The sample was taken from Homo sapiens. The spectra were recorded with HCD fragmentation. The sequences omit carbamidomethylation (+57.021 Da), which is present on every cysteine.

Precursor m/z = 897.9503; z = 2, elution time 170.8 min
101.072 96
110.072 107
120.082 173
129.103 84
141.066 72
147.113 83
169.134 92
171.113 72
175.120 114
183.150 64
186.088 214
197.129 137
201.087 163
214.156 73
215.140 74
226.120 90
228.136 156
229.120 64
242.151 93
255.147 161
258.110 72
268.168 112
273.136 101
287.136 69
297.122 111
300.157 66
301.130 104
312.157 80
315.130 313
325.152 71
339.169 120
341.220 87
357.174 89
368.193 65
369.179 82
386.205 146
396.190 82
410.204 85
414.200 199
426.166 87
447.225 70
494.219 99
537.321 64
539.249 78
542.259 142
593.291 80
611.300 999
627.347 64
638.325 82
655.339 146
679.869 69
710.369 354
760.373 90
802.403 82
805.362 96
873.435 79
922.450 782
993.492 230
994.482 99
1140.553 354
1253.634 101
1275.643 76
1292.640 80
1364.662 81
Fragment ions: [(255.15, "y2 +HV"), (611.30, "y5 +PQM"), (710.37, "y6 +V"), (922.45, "y8 +PD"), (993.49, "y9 +A"), (1140.55, "y10 +F"), (1253.63, "y11 +I"), (186.09, "b3 +GGA"), (315.13, "b4 +E"), (414.20, "b5 +V"), (542.26, "b6 +Q"), (655.34, "b7 +I"), (802.40, "b8 +F"), (1364.66, "y12-NH3"), (297.12, "b4-H2O"), (396.19, "b5-H2O"), (638.33, "b7-NH3"), (287.14, "a4"), (386.21, "a5"), (627.35, "a7"), (169.13, "int(VP-CO)"), (197.13, "int(VP)"), (201.09, "int(AE)"), (214.16, "int(QI-CO)"), (226.12, "int(PQ)"), (228.14, "int(VQ)"), (229.12, "int(EV)"), (242.15, "int(QI)"), (258.11, "int(GAE)"), (300.16, "int(AEV)"), (312.16, "int(PDV)"), (341.22, "int(VQI)"), (494.22, "int(PQMH)"), (101.07, "imm. Q"), (110.07, "imm. H"), (120.08, "imm. F")]
Ranking:
#1 GGAEVQIFAPDVPQMHV, probability 0.99
Theoretical neutral mass: 1793.8771 Da | Precursor error: +5.0 ppm | Share of listed intensity explained: 73% | Cleavages seen: 10 of 16 | From protein: Glutamine amidotransferase-like class 1 domain-containing protein 3, mitochondrial (GATD3, P0DPI2) | Location: 73-89 | Observed mass: 1793.886 Da